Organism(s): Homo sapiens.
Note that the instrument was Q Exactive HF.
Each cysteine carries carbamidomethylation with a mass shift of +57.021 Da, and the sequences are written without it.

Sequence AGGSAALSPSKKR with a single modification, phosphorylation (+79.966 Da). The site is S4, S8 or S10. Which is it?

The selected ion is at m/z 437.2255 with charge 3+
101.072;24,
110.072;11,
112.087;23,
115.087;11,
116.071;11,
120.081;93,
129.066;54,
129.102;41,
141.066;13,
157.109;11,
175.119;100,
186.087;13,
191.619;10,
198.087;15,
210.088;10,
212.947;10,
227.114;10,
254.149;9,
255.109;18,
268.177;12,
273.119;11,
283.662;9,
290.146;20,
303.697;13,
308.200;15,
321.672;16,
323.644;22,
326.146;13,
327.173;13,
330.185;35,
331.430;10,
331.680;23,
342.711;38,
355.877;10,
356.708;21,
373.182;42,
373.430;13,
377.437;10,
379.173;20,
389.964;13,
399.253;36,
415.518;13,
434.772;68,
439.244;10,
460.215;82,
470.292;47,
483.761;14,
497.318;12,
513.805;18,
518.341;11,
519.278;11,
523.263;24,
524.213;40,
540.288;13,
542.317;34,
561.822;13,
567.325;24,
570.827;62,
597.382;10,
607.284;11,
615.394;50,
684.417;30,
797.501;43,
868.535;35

The signal assigned to y5 2+ at 308.200, y4 at 518.341 and y5 at 615.394 is compatible with S8 and not with S10. When tested against b4 at 273.119 and y8 2+ at 483.761, the placement at S8 holds and the placement at S4 does not. S8 is the modified position, so the peptide reads AGGSAALS(ph)PSKKR.

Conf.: 0.99
Annotated peaks:
mz,ion
175.119,y1
518.341,y4
615.394,y5
308.200,y5 2+
483.761,y8 2+
519.278,y9 2+
129.066,b2
186.087,b3
273.119,b4
157.109,y1-H2O
597.382,y5-H2O
684.417,y6-H3PO4
342.711,y6-H3PO4 2+
797.501,y7-H3PO4
399.253,y7-H3PO4 2+
868.535,y8-H3PO4
434.772,y8-H3PO4 2+
470.292,y9-H3PO4 2+
513.805,y10-H3PO4 2+
542.317,y11-H3PO4 2+
570.827,y12-H3PO4 2+
255.109,b4-H2O
326.146,b5-H2O
101.072,a2
112.087,R-NH3 immonium